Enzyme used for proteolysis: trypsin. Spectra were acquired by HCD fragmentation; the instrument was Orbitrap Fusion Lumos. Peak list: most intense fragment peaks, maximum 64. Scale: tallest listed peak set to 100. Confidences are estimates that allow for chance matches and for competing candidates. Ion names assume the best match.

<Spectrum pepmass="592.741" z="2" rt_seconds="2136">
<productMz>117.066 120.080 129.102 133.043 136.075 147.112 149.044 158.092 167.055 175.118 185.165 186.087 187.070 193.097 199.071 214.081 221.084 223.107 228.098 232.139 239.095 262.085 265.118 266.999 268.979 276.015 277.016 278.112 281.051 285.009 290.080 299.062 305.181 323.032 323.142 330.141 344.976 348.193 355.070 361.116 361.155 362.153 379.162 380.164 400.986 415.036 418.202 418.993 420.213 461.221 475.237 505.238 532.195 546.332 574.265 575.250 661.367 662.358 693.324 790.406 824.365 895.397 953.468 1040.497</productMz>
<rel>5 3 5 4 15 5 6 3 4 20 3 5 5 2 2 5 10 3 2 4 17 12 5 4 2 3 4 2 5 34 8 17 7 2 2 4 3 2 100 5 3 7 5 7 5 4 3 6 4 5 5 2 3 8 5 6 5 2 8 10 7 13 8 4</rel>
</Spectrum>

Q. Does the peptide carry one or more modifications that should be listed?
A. Yes, modified as follows: carbamidomethylation on C1 and carbamidomethylation on C5.

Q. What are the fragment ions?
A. 147.112 is y1 +K, 305.181 is y3 +GT, 420.213 is y4 +D, 693.324 is y6 +C[Carbamidomethyl]I, 824.365 is y7 +M, 895.397 is y8 +A, 290.080 is b2 +C[Carbamidomethyl]E, 361.116 is b3 +A, 129.102 is y1-H2O, 133.043 is a1, 262.085 is a2

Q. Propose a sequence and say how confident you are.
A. C[Carbamidomethyl]EAMC[Carbamidomethyl]IDGTK
Estimated confidence: high, 99%
Alternative assignments: nothing close

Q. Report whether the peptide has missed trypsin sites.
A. No site was missed.

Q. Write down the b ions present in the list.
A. b2 and b3.

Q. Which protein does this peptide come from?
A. Eukaryotic translation initiation factor 4C (At2g04520, A0A178VW73), residues 47 to 56 (other genes whose proteins hold it: 1).

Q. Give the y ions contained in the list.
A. y1, y3, y4, y6, y7 and y8.